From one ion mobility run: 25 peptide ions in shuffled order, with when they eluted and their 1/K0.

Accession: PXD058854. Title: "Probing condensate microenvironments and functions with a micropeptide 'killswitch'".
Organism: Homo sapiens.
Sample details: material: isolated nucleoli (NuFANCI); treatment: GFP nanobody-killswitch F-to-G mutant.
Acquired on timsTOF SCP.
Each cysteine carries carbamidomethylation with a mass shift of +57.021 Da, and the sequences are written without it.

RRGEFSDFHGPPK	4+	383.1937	16.1	0.699
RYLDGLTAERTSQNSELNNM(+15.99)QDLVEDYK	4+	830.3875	42.6	0.991
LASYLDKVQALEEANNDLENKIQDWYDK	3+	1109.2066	52.6	1.114
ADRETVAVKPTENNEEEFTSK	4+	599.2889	19.7	0.884
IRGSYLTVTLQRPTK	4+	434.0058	28.7	0.754
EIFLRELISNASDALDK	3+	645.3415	55.0	0.827
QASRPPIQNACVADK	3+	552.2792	16.2	0.857
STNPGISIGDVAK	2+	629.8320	29.8	0.928
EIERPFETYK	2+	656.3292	23.2	0.946
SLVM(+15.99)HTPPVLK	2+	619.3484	25.1	0.921
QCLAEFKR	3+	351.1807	17.4	0.662
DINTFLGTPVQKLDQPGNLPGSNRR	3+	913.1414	42.4	0.999
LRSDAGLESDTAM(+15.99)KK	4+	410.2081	12.6	0.730
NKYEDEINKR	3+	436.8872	12.7	0.735
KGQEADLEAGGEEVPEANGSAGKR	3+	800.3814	18.5	1.023
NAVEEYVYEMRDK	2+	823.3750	34.0	1.092
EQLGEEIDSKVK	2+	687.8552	22.6	1.000
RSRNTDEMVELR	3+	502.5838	17.5	0.788
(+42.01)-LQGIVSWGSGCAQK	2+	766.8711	50.6	1.064
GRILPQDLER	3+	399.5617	24.5	0.741
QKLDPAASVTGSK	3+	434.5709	17.5	0.715
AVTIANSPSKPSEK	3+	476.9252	14.3	0.788
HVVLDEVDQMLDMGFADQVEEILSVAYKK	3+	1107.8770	63.6	1.165
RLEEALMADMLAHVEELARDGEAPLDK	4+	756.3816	61.1	0.993
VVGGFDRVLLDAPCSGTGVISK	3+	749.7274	43.0	0.909